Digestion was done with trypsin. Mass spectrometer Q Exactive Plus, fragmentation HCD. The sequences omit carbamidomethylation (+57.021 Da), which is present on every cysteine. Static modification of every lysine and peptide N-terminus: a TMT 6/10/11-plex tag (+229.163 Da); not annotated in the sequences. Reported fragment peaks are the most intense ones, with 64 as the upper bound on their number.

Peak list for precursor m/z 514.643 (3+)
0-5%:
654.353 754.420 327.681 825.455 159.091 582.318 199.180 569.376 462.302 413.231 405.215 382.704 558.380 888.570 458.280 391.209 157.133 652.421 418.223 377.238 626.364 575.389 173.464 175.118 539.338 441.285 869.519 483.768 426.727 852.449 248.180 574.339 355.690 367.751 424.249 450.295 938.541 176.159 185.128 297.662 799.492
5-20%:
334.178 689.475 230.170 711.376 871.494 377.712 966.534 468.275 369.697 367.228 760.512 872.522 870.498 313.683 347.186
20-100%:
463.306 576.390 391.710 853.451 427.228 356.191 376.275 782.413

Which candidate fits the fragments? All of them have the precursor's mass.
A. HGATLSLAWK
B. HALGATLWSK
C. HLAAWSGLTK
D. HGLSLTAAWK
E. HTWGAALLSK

Candidate E. A count of matched b and y ions gives 3 for A, 3 for B, 2 for C, 3 for D and 18 for E.

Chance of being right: 0.99
What each peak is: 376.275: y1+; 463.306: y2+; 576.390: y3+; 689.475: y4+; 760.512: y5+; 888.570: y7+; 367.228: b1+; 468.275: b2+; 654.353: b3+; 327.681: b3++; 711.376: b4+; 356.191: b4++; 782.413: b5+; 391.710: b5++; 853.451: b6+; 427.228: b6++; 966.534: b7+; 483.768: b7++; 558.380: y3-H2O+; 347.186: b4-H2O++; 382.704: b5-H2O++; 418.223: b6-H2O++; 626.364: a3+; 754.420: a5+; 825.455: a6+; 938.541: a7+; 157.133: internal AL-CO; 185.128: internal AL; 159.091: immonium W; 230.170: tag ion